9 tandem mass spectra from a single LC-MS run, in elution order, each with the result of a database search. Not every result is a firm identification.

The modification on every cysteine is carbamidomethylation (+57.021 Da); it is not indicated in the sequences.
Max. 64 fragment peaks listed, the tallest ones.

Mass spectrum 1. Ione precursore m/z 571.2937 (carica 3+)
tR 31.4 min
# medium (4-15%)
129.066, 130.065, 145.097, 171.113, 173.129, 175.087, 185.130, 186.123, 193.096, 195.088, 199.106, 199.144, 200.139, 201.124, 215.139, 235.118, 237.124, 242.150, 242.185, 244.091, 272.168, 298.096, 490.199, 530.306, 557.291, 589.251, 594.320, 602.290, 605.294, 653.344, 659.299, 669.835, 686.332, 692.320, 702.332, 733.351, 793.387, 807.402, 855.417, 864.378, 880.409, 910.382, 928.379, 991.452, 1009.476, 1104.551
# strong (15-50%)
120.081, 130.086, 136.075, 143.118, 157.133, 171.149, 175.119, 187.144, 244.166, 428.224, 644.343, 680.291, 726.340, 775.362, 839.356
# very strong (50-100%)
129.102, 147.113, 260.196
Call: no peptide assigned
Precursor neutral mass: 1710.859 Da

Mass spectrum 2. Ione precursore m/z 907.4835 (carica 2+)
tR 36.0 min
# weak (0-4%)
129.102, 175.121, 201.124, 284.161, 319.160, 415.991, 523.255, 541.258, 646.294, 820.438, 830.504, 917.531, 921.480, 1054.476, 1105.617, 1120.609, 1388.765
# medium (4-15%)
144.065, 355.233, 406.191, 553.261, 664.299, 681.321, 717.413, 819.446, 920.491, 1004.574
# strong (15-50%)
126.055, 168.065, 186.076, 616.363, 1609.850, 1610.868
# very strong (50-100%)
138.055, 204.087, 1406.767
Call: no peptide assigned
Precursor neutral mass: 1812.952 Da

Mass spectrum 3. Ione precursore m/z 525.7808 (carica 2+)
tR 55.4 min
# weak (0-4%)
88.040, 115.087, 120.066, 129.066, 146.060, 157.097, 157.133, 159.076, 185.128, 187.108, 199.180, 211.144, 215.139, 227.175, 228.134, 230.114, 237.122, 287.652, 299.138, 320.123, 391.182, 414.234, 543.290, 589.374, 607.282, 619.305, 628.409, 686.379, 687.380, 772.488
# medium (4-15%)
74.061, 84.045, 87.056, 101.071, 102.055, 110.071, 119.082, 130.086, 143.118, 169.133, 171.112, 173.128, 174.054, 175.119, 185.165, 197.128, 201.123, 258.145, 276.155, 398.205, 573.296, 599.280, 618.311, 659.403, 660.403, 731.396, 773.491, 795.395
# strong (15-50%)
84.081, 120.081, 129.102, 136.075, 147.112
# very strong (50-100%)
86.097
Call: no reliable match
Precursor neutral mass: 1049.547 Da

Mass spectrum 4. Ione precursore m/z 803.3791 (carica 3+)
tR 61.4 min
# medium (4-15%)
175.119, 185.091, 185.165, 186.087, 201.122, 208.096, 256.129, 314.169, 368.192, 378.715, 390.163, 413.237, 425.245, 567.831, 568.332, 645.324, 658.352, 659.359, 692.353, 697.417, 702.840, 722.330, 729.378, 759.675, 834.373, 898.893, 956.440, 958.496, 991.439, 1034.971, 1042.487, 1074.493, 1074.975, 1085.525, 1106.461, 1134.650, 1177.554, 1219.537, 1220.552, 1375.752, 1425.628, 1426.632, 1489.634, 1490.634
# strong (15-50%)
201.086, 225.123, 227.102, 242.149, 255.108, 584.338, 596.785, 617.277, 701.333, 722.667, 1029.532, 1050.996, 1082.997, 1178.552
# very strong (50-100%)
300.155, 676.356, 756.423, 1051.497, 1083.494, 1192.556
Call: no peptide assigned
Precursor neutral mass: 2407.115 Da

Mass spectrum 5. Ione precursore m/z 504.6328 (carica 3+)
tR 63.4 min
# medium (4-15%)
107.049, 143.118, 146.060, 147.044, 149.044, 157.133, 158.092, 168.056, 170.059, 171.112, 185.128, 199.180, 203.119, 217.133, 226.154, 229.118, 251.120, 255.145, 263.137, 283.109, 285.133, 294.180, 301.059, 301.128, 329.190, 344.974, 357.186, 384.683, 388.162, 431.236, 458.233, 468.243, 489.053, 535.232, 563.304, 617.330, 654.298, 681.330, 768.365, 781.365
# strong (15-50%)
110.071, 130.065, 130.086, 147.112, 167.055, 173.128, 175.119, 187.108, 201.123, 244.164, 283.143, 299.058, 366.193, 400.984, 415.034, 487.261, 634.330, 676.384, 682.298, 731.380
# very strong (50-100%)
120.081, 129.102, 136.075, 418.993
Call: KKEGSSLQSLIPPK
Probability correct: 45%
Precursor neutral mass: 1510.877 Da
Explained peaks: 129.102: b2++, 147.112: y1, 244.164: y2, 130.086: y1-NH3, 171.112: y3++, 617.330: b6, 226.154: y2-H2O

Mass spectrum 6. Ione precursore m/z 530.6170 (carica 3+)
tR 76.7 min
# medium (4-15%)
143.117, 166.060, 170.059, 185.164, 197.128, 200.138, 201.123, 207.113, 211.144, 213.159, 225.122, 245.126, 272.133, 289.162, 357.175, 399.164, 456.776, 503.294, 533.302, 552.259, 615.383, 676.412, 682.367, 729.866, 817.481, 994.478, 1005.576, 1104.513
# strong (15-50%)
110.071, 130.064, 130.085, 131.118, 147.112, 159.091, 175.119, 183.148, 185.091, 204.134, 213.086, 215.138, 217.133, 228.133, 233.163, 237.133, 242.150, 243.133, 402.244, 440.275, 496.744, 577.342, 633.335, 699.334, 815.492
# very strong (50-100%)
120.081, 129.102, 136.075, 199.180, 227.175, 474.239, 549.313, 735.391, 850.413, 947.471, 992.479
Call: no reliable match
Precursor neutral mass: 1588.829 Da

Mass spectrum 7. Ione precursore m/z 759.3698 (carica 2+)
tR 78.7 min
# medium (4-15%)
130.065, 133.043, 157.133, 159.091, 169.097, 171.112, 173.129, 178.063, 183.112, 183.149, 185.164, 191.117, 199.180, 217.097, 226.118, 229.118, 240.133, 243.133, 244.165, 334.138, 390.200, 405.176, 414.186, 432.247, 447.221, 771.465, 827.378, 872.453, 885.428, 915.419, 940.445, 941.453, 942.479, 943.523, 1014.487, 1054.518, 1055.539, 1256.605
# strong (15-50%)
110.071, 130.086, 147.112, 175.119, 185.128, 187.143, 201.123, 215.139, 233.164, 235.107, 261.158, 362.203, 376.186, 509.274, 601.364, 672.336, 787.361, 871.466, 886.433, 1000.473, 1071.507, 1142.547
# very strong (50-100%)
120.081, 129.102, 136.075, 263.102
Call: no confident match
Precursor neutral mass: 1516.725 Da

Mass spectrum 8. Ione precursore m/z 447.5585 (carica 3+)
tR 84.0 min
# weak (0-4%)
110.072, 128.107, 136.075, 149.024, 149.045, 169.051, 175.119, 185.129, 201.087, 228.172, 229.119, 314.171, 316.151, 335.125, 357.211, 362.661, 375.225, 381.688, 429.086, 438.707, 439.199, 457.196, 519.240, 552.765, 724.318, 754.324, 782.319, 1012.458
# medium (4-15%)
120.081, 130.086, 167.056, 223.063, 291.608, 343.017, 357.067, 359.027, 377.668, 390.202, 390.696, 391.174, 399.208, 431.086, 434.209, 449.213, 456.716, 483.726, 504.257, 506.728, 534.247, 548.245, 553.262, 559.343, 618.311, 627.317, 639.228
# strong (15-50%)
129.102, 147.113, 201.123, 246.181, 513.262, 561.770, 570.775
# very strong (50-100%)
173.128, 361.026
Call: unidentified
Precursor neutral mass: 1339.654 Da

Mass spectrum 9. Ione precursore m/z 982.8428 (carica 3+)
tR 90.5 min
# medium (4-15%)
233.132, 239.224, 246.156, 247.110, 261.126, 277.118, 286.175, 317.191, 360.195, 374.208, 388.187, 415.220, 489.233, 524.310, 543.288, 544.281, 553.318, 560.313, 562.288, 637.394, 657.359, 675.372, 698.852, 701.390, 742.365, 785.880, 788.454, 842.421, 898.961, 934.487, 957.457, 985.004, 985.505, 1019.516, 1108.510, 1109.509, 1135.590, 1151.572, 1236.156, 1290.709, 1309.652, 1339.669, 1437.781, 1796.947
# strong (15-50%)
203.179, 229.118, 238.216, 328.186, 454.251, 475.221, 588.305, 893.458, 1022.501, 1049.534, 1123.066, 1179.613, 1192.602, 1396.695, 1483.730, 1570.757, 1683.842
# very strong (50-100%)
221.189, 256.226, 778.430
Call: none found
Precursor neutral mass: 2945.507 Da
Part of the spectrum fits: DLVM[Oxidation]LLFETALLSSGFGLEDPQVHAAR (3+, m/z 982.51): 229.118: b2, 246.156: y2, 317.191: y3, 328.186: b3, 454.251: y4, 475.221: b4, 553.318: y5, 588.305: b5, 701.390: b6, 778.430: y7, 893.458: y8, 1022.501: y9, 1135.590: y10, 1192.602: y11, 1339.669: y12, 1396.695: y13, 1483.730: y14, 1570.757: y15, 1683.842: y16

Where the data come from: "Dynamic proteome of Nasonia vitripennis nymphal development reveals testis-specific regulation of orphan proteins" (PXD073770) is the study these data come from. The biological material was derived from Nasonia vitripennis. Digestion of the proteins employed trypsin. Instrument | Q Exactive HF.